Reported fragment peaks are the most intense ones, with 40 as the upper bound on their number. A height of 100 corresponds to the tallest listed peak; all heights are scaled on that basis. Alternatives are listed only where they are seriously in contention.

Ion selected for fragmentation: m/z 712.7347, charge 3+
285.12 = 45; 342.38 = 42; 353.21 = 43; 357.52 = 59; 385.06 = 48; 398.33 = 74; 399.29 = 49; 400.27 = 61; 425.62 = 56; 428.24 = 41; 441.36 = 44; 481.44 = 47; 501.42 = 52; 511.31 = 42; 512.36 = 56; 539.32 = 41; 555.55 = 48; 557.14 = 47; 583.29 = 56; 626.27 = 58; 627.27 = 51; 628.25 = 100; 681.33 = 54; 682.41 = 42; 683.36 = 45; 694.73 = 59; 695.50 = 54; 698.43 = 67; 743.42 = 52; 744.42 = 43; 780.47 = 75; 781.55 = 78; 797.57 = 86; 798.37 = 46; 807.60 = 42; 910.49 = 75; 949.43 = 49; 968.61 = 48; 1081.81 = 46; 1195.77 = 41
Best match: LDQVNQVIGIDLLSQSLLPA, low
Ion assignments: 628.25 y6, 698.43 b6, 797.57 b7, 798.37 b7+i, 910.49 b8, 1195.77 b11

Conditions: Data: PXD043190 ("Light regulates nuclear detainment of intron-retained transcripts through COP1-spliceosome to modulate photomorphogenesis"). Sample species: Arabidopsis thaliana. The protein sample was treated with trypsin for digestion. Instrument: Orbitrap Fusion, HCD. Expect fragment mass errors of up to 0.5 m/z.